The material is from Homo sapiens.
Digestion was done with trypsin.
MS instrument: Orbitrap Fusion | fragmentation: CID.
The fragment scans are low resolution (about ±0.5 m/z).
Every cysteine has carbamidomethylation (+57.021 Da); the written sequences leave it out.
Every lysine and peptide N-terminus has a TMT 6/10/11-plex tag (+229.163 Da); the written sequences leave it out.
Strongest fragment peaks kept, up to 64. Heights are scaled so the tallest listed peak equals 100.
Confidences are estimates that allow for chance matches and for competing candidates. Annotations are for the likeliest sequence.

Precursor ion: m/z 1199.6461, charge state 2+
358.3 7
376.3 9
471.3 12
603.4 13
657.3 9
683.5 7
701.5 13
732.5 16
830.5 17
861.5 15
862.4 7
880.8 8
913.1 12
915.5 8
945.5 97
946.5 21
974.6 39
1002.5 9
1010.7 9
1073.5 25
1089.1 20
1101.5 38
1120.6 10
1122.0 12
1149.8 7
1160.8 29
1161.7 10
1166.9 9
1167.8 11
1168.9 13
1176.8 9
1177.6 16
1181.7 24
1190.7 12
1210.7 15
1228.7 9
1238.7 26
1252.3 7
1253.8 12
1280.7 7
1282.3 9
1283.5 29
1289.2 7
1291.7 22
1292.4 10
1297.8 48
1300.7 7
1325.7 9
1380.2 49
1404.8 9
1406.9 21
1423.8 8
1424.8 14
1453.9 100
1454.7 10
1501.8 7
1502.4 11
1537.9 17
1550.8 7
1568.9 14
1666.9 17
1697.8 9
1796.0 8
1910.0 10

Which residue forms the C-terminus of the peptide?
Lysine, symbol K.

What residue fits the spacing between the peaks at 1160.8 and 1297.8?
Spacing 137.0 -> histidine (H), residue mass 137.1.

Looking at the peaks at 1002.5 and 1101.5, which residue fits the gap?
The residue matching the gap of 99.0 is valine (V), residue mass 99.1.

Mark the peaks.
y1+ at 376.3, y3+ at 603.4, y4+ at 732.5, y5+ at 861.5, y6+ at 974.6, y8+ at 1160.8, y9+ at 1297.8, y11+ at 1453.9, y12+ at 1568.9, y13+ at 1697.8, b2+ at 471.3, b4+ at 701.5, b5+ at 830.5, b6+ at 945.5, b7+ at 1002.5, b8+ at 1101.5, b9+ at 1238.7, b10+ at 1325.7, b11+ at 1424.8, b12+ at 1537.9, b13+ at 1666.9, b14+ at 1796.0, b15+ at 1910.0, y9-NH3+ at 1280.7, y12-H2O+ at 1550.8, b4-H2O+ at 683.5, b11-H2O+ at 1406.9, a9+ at 1210.7, prec-H2O++ at 1190.7, y5+ isotope at 862.4, b6+ isotope at 946.5, y8+ isotope at 1161.7, y11+ isotope at 1454.7

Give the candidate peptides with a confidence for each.
QLTEEDGVHSVIEENIK
Assignment confidence: 99%